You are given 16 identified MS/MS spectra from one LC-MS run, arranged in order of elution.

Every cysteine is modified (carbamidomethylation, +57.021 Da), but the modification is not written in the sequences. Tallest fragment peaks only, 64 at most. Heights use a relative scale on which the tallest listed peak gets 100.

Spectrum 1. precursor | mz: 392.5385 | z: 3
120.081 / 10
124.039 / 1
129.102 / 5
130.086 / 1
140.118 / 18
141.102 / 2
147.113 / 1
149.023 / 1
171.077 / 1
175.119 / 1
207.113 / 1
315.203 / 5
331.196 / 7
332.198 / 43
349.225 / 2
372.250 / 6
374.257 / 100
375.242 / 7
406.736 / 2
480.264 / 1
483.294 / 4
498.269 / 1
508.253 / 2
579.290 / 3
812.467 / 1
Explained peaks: 147.11 y1, 315.20 y3, 483.29 y5, 812.47 y9, 406.74 y9++, 480.26 y10++, 129.10 y1-H2O, 130.09 y1-NH3, 120.08 imm F
Top hit: ESFGGSKPAPAK (0.90)
Mass error: -3.9 ppm | Share of listed intensity explained: 14% | Bonds covered: 5 of 11 | Precursor neutral mass: 1174.594 Da | Order not shown by the fragments: E1-S2, G4-K7, P8-A9, P10-A11

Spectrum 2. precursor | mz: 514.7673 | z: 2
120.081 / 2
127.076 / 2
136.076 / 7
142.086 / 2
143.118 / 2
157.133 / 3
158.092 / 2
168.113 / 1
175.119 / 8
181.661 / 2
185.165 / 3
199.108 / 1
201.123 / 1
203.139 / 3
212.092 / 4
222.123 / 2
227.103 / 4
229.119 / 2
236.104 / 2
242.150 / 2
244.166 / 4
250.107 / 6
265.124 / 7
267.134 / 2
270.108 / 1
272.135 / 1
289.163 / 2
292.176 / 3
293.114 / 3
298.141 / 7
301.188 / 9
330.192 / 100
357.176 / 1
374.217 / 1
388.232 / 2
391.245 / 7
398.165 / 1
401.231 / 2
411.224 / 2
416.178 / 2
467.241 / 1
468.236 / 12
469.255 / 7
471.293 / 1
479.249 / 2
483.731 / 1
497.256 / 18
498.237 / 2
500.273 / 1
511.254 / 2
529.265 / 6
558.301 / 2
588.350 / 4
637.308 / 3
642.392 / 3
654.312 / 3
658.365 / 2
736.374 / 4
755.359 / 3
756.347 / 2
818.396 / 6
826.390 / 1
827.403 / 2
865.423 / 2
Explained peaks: 203.14 y2, 500.27 y5, 242.15 b2, 357.18 b3, 529.27 b5, 755.36 b7, 826.39 b8, 511.25 b5-H2O
Top hit: LQDTAPEALA (0.90)
Mass error: +1.4 ppm | Share of listed intensity explained: 7% | Bonds covered: 5 of 9 | Precursor neutral mass: 1027.520 Da | Order not shown by the fragments: L1-Q2, T4-A5, P6-E7, L9-A10

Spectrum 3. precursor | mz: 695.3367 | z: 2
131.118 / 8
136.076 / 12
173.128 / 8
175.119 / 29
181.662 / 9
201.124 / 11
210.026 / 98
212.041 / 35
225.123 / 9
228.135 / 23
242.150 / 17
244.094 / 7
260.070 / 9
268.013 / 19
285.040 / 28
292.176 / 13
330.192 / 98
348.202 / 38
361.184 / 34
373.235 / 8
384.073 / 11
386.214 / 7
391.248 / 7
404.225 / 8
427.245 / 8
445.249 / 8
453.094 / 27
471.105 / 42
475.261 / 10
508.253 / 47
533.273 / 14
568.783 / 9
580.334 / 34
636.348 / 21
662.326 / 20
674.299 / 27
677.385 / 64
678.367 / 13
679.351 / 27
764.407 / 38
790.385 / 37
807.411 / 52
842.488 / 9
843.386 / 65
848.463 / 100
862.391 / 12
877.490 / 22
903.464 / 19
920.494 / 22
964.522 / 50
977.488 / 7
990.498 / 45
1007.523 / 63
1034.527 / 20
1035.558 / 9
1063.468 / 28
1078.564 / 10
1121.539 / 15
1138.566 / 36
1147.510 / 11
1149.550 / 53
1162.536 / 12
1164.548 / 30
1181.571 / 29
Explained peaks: 175.12 y1, 843.39 y7, 1063.47 y9, 1162.54 y10, 228.14 b2, 136.08 imm Y
Top hit: INVGYPSPEEER (0.90)
Mass error: +1.2 ppm | Share of listed intensity explained: 10% | Bonds covered: 4 of 11 | Precursor neutral mass: 1388.659 Da | Order not shown by the fragments: I1-N2, G4-Y5, P6-E11

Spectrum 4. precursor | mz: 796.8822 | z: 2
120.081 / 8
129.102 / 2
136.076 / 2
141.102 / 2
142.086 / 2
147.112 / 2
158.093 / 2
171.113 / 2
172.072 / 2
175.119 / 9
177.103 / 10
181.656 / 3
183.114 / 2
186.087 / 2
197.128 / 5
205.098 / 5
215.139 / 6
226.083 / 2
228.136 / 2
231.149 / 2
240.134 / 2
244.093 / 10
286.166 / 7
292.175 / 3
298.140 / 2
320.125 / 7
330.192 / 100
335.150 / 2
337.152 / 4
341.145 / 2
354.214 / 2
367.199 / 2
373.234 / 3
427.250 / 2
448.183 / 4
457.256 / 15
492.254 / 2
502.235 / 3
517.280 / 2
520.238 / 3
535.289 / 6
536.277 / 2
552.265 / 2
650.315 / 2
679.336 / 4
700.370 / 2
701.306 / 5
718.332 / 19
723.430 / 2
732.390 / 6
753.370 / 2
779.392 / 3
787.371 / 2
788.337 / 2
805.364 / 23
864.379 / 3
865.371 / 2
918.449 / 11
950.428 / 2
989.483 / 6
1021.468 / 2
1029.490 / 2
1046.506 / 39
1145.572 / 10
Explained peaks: 175.12 y1, 335.15 y2, 718.33 y6, 805.36 y7, 918.45 y8, 989.48 y9, 1046.51 y10, 1145.57 y11, 205.10 b2, 320.13 b3, 448.18 b4, 158.09 y1-NH3, 701.31 y6-NH3, 788.34 y7-NH3, 177.10 a2, 186.09 internal GQ, 228.14 internal QV, 244.09 internal DQ, 120.08 imm F
Top hit: GFDQVGALSPTGQCR (0.99)
Mass error: +5.4 ppm | Share of listed intensity explained: 43% | Bonds covered: 10 of 14 | Precursor neutral mass: 1591.750 Da | Order not shown by the fragments: G1-F2, P10-Q13

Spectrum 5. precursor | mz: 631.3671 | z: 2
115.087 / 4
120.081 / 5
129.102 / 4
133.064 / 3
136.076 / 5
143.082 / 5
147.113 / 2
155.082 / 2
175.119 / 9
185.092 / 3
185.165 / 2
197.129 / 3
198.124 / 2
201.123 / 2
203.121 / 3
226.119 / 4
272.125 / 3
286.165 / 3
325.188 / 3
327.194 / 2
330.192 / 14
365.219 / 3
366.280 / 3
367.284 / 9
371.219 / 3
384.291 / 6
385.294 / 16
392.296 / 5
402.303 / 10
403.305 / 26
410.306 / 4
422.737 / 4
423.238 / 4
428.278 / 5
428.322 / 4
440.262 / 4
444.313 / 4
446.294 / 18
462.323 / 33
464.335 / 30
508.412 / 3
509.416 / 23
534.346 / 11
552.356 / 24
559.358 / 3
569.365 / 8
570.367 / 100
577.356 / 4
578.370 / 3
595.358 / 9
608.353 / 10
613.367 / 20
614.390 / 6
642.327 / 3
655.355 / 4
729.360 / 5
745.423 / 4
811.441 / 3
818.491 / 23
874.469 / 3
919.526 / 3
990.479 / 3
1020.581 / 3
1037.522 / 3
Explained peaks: 175.12 y1, 440.26 y4, 608.35 y6, 818.49 y8, 1020.58 y10, 919.53 b10, 423.24 y4-NH3, 325.19 b4-H2O
Top hit: GALTTPLPAPPAR (0.90)
Mass error: +0.5 ppm | Share of listed intensity explained: 11% | Bonds covered: 6 of 12 | Precursor neutral mass: 1260.720 Da | Order not shown by the fragments: G1-L3, P6-L7, P8-A9, P11-A12

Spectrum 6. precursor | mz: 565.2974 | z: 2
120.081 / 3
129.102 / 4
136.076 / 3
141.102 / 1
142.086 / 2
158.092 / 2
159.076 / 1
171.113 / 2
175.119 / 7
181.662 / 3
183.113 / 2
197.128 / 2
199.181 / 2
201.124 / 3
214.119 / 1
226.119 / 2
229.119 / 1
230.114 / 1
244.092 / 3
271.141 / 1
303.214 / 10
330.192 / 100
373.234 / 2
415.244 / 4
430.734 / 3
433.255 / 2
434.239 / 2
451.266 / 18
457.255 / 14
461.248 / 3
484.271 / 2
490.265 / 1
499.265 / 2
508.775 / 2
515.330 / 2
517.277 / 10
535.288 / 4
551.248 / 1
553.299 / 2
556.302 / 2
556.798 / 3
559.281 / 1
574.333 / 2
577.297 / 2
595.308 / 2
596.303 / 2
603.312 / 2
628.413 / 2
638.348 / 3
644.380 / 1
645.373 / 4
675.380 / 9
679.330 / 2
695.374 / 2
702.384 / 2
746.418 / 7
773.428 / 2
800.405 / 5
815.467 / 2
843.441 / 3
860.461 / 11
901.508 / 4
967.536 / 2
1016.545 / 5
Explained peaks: 175.12 y1, 603.31 y5, 702.38 y6, 815.47 y7, 244.09 b3, 158.09 y1-NH3, 499.27 y10-NH3++, 159.08 a2
Top hit: DAGALVEAIDR (0.90)
Mass error: +2.4 ppm | Share of listed intensity explained: 7% | Bonds covered: 5 of 10 | Precursor neutral mass: 1128.580 Da | Order not shown by the fragments: D1-G3, E7-D10

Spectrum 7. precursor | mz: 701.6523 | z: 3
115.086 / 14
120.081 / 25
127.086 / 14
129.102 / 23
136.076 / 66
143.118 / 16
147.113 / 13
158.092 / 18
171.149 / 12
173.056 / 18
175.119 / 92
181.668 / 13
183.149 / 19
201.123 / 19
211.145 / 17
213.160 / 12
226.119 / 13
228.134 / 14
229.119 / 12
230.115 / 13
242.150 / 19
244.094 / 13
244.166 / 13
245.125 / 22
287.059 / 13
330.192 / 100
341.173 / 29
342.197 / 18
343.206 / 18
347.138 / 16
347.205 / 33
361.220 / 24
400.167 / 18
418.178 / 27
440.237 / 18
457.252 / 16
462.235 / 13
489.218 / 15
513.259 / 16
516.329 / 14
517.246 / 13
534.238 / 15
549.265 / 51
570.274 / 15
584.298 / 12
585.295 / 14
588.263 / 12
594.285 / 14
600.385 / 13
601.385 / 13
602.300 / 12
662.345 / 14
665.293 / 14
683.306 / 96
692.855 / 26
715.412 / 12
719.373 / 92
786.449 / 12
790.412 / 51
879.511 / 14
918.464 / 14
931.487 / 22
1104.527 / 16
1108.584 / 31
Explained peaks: 175.12 y1, 347.21 y3, 462.24 y4, 549.27 y5, 662.35 y6, 719.37 y7, 790.41 y8, 173.06 b2, 244.09 b3, 158.09 y1-NH3, 226.12 internal GAP, 242.15 internal AGL, 136.08 imm Y
Top hit: DGAPLMYDETGYAGLSDTAR (0.90)
Mass error: +4.2 ppm | Share of listed intensity explained: 33% | Bonds covered: 9 of 19 | Precursor neutral mass: 2101.935 Da | Order not shown by the fragments: D1-G2, P4-Y12, T18-A19

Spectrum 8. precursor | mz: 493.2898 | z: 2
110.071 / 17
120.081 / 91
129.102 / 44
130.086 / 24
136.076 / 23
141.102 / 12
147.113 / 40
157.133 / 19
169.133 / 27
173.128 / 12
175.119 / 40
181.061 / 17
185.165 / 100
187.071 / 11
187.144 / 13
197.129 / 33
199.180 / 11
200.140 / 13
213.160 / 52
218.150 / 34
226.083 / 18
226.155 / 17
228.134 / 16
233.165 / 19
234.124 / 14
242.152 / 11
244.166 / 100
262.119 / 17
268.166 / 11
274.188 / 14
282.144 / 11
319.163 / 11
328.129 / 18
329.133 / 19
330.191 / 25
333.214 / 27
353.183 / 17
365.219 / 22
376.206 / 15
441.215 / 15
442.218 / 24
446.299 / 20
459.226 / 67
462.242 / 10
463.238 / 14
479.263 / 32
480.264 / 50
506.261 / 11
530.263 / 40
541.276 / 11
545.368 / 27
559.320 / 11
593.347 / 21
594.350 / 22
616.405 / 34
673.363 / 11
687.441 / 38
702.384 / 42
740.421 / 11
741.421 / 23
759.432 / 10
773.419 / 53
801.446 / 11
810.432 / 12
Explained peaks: 147.11 y1, 244.17 y2, 506.26 y4, 702.38 y6, 773.42 y7, 213.16 b2, 129.10 y1-H2O, 130.09 y1-NH3, 226.16 y2-H2O, 185.17 a2, 268.17 internal VAP, 459.23 internal PVFD, 120.08 imm F
Top hit: LVAPVFDPK (0.99)
Mass error: +0.6 ppm | Share of listed intensity explained: 39% | Bonds covered: 5 of 8 | Precursor neutral mass: 984.565 Da | Order not shown by the fragments: L1-V2, P4-V5, F6-D7
Probable second peptide in the scan: EGLAAVISVK, charge 2, m/z 493.80; its peaks: 187.07 b2, 333.21 y3, 446.30 y4, 545.37 y5, 616.41 y6, 687.44 y7

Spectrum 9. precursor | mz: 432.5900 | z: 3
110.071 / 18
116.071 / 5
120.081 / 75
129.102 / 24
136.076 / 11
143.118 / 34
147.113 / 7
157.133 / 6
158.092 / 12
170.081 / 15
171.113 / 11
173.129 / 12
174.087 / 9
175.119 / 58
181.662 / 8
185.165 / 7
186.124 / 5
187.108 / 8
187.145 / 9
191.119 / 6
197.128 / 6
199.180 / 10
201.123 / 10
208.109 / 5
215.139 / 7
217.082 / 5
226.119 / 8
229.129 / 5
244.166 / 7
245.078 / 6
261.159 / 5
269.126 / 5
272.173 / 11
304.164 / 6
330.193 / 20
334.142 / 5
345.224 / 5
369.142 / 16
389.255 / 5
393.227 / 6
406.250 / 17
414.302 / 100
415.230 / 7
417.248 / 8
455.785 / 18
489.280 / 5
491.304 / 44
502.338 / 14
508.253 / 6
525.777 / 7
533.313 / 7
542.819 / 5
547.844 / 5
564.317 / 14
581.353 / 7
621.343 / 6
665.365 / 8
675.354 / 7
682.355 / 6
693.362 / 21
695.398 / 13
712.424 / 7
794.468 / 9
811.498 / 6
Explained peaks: 175.12 y1, 272.17 y2, 712.42 y6, 811.50 y7, 406.25 y7++, 455.79 y8++, 491.30 y9++, 547.84 y10++, 158.09 y1-NH3, 581.35 y5-NH3, 695.40 y6-NH3, 794.47 y7-NH3, 174.09 a2
Top hit: NSIAVVNAVRPR (0.99)
Mass error: +0.9 ppm | Share of listed intensity explained: 26% | Bonds covered: 7 of 11 | Precursor neutral mass: 1294.748 Da | Order not shown by the fragments: N1-S2, N7-R10

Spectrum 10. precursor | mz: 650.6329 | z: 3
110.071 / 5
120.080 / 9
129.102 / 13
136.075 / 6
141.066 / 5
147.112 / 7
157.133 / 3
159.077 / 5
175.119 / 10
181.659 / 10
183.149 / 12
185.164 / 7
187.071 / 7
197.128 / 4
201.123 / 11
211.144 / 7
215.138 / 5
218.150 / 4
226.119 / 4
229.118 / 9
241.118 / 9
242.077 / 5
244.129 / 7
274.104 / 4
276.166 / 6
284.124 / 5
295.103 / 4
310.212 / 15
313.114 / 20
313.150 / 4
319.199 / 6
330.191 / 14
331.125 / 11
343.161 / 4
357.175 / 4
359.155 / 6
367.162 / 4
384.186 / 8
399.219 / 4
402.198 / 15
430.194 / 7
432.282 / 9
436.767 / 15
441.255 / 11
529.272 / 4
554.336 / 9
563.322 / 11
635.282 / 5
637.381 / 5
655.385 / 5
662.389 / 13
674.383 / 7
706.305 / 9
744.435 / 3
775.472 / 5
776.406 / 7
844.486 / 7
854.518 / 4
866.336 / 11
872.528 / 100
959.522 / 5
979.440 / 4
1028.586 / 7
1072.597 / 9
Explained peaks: 175.12 y1, 635.28 y4, 706.31 y5, 866.34 y6, 979.44 y7, 399.22 b4, 185.16 a2
Top hit: VLDALQSDELCACNWR (0.90)
Mass error: -0.1 ppm | Share of listed intensity explained: 9% | Bonds covered: 6 of 15 | Precursor neutral mass: 1948.877 Da | Order not shown by the fragments: V1-A4, L5-E9, C13-W15
Probable second peptide in the scan: ADSGVPIVMLTAK, charge 2, m/z 651.36; its peaks: 147.11 y1, 187.07 b2, 218.15 y2, 274.10 b3, 319.20 y3, 331.13 b4, 430.19 b5, 432.28 y4, 563.32 y5, 662.39 y6, 775.47 y7, 872.53 y8

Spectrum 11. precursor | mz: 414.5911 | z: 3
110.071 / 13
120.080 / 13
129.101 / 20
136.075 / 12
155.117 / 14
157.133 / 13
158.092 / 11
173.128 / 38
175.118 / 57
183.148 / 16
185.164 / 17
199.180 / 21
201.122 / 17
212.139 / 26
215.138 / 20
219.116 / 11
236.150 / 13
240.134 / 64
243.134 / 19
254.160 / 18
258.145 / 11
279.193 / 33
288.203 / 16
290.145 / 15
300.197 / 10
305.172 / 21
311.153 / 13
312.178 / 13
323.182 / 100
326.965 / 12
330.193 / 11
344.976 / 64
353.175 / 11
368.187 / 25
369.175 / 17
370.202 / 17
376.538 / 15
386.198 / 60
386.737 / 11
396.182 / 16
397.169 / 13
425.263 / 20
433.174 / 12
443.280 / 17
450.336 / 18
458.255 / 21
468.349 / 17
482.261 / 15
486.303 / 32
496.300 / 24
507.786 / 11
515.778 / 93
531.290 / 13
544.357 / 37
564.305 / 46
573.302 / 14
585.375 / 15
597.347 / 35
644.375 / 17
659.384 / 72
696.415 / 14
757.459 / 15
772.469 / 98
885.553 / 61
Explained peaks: 544.36 y4, 659.38 y5, 330.19 y5++, 772.47 y6, 386.74 y6++, 885.55 y7, 443.28 y7++, 258.15 b3, 240.13 b3-H2O, 129.10 a2
Top hit: VGTVIIDQLRK (0.99)
Mass error: +0.9 ppm | Share of listed intensity explained: 24% | Bonds covered: 5 of 10 | Precursor neutral mass: 1240.751 Da | Order not shown by the fragments: V1-T3, Q8-K11
Probable second peptide in the scan: M(+15.99)VDALVTALHR, charge 3, m/z 414.56; its peaks: 175.12 y1, 312.18 y2, 425.26 y3, 433.17 b4, 496.30 y4, 597.35 y5, 696.42 y6

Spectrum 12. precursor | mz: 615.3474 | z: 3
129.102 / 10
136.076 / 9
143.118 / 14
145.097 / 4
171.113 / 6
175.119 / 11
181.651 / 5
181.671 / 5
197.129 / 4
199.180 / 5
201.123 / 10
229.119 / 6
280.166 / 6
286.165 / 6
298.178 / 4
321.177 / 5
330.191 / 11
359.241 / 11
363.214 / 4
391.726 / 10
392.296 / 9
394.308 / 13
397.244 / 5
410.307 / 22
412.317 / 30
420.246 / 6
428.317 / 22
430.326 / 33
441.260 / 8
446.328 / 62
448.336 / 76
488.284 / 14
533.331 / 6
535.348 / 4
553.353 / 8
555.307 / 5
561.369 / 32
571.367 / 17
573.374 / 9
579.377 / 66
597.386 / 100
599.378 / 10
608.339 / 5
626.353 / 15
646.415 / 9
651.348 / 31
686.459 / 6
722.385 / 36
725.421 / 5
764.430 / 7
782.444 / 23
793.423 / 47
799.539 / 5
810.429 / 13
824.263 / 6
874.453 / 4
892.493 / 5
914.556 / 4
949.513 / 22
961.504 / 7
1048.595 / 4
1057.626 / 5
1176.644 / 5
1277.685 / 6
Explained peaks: 175.12 y1, 359.24 y3, 488.28 y4, 651.35 y5, 722.39 y6, 793.42 y7, 892.49 y8, 949.51 y9, 1176.64 y12, 1277.69 y13, 171.11 b2, 725.42 b8, 143.12 a2, 280.17 internal VPT-H2O, 298.18 internal VPT, 397.24 internal VPTV, 136.08 imm Y
Top hit: AVPTVVTGAVGVAAYEALR (0.99)
Mass error: +0.0 ppm | Share of listed intensity explained: 24% | Bonds covered: 12 of 18 | Precursor neutral mass: 1843.020 Da | Order not shown by the fragments: A1-V2, P3-V6, A9-V10, A17-L18

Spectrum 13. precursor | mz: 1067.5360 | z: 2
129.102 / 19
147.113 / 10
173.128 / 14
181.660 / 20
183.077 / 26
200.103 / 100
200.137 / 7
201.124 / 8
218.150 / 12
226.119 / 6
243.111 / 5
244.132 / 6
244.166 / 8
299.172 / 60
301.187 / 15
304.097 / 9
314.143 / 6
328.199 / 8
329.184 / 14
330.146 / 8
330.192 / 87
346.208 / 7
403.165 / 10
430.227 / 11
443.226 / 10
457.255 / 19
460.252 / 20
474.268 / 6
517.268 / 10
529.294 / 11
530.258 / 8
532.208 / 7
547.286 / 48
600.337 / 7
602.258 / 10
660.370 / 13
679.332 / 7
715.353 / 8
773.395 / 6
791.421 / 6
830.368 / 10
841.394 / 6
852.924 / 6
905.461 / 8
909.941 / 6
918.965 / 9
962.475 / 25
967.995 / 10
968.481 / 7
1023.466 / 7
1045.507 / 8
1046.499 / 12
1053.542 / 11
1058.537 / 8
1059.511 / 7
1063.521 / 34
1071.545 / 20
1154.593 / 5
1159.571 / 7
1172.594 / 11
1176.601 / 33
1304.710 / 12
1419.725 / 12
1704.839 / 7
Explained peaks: 147.11 y1, 218.15 y2, 346.21 y3, 460.25 y4, 547.29 y5, 660.37 y6, 791.42 y7, 905.46 y8, 962.48 y9, 1063.52 y10, 1176.60 y11, 1304.71 y12, 1419.73 y13, 1704.84 y16, 852.92 y16++, 968.00 y18++, 200.10 b2, 299.17 b3, 602.26 b6, 715.35 b7, 830.37 b8, 1071.55 b10, 1172.59 b11, 129.10 y1-H2O, 201.12 y2-NH3, 328.20 y3-H2O, 329.18 y3-NH3, 443.23 y4-NH3, 530.26 y5-NH3, 773.40 y7-H2O, 1045.51 y10-H2O, 1046.50 y10-NH3, 1159.57 y11-NH3, 909.94 y17-NH3++, 183.08 b2-NH3, 1053.54 b10-H2O, 1154.59 b11-H2O, 1058.54 precursor-H2O++, 243.11 internal NQ, 244.13 internal DK, 304.10 internal MGD, 403.17 internal VMGD
Top hit: AQVMGDLDKLTGNMISNQAK (0.99)
Mass error: +0.8 ppm | Share of listed intensity explained: 70% | Bonds covered: 17 of 19 | Precursor neutral mass: 2133.057 Da | Order not shown by the fragments: A1-Q2, G5-D6

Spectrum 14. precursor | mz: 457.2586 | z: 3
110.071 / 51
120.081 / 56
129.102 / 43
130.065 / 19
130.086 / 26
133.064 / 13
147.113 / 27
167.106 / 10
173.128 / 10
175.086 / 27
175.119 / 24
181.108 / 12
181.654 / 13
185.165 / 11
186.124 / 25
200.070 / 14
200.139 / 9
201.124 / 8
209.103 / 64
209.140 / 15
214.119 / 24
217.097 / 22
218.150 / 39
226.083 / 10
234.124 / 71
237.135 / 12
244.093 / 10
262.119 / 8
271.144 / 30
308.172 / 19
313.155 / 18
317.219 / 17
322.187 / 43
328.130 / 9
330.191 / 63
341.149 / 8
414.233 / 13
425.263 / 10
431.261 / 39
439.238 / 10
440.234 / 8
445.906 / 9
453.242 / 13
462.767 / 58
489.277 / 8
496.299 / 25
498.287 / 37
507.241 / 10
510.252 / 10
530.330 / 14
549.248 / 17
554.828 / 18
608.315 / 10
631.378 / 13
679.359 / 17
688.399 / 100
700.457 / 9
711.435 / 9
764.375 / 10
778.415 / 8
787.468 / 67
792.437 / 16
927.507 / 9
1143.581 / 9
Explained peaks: 147.11 y1, 218.15 y2, 317.22 y3, 431.26 y4, 530.33 y5, 631.38 y6, 688.40 y7, 787.47 y8, 462.77 y9++, 498.29 y10++, 554.83 y11++, 262.12 b2, 129.10 y1-H2O, 130.09 y1-NH3, 200.14 y2-H2O, 201.12 y2-NH3, 414.23 y4-NH3, 489.28 y10-H2O++, 234.12 a2, 181.11 internal AH-CO, 186.12 internal VN-CO, 209.10 internal AH, 209.14 internal HV-CO, 214.12 internal VN, 237.14 internal HV, 308.17 internal AHV, 322.19 internal LAH, 110.07 imm H, 120.08 imm F
Top hit: NFLAHVGTVNVAK (0.99)
Mass error: +1.9 ppm | Share of listed intensity explained: 65% | Bonds covered: 11 of 12 | Precursor neutral mass: 1368.754 Da | Order not shown by the fragments: N1-F2

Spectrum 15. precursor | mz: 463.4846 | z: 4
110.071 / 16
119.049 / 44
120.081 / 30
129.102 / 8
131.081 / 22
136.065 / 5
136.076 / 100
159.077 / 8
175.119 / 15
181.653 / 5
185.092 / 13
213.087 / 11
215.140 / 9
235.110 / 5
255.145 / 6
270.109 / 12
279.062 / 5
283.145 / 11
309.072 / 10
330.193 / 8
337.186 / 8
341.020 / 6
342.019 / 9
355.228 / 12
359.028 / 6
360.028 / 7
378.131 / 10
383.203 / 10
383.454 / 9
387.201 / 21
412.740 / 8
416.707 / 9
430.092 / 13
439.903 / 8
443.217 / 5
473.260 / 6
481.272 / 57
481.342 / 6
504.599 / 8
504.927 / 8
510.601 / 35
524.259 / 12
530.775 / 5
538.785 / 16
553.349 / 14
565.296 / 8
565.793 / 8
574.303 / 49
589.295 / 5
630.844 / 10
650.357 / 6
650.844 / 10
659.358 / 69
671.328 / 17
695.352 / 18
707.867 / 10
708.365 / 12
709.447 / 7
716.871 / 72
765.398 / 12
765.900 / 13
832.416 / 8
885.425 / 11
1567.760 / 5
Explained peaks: 175.12 y1, 553.35 y5, 709.45 y6, 355.23 y6++, 412.74 y7++, 481.27 y8++, 538.79 y9++, 574.30 y10++, 383.20 y10+++, 630.84 y11++, 659.36 y12++, 439.90 y12+++, 716.87 y13++, 765.40 y14++, 510.60 y14+++, 159.08 b2, 255.15 y2-NH3, 565.30 y10-H2O++, 565.79 y10-NH3++, 650.36 y12-H2O++, 650.84 y12-NH3++, 707.87 y13-H2O++, 708.37 y13-NH3++, 131.08 a2, 185.09 internal PD-CO, 213.09 internal PD, 235.11 internal AY, 270.11 internal PDG, 110.07 imm H, 136.08 imm Y, 765.90 y14++ M+1
Top hit: SAYPDGIADHDRPLAPR (0.99)
Mass error: +1.2 ppm | Share of listed intensity explained: 65% | Bonds covered: 12 of 16 | Precursor neutral mass: 1849.909 Da | Order not shown by the fragments: S1-A2, P13-P16

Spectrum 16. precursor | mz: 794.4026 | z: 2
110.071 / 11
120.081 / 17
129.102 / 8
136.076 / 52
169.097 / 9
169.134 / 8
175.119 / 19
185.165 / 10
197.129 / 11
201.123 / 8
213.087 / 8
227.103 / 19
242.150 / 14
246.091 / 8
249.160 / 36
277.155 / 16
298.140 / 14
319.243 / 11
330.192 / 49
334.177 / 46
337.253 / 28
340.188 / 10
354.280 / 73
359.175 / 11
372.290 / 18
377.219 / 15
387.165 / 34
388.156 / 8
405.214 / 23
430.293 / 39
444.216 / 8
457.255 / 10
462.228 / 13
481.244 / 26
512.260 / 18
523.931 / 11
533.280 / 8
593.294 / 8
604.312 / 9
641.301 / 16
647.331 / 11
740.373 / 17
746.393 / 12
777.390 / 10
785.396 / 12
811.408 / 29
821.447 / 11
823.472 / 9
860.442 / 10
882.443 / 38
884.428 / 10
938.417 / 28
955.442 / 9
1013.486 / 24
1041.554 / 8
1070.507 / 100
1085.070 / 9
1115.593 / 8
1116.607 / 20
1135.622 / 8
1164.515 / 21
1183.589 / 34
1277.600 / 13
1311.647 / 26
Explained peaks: 175.12 y1, 512.26 y4, 641.30 y5, 740.37 y6, 811.41 y7, 882.44 y8, 1013.49 y9, 1070.51 y10, 1183.59 y11, 1311.65 y13, 277.16 b2, 334.18 b3, 405.21 b4, 777.39 b8, 249.16 a2, 377.22 a4, 785.40 precursor-H2O++, 242.15 internal LGA, 110.07 imm H, 136.08 imm Y
Top hit: YLGAIGMAAVEAHER (0.99)
Mass error: +2.0 ppm | Share of listed intensity explained: 45% | Bonds covered: 11 of 14 | Precursor neutral mass: 1586.791 Da | Order not shown by the fragments: Y1-L2, A12-E14

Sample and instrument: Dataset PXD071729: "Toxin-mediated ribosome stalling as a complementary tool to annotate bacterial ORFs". Taxon: Mycobacterium tuberculosis H37Rv. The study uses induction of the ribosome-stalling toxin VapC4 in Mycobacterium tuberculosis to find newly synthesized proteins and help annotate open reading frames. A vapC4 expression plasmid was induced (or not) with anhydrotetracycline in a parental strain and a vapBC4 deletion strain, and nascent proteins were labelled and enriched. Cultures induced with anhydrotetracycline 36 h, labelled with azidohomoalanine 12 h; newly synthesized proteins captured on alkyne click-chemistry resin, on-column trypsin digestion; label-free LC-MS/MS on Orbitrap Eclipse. Proteolytic enzyme: trypsin. Acquisition was done on Orbitrap Eclipse.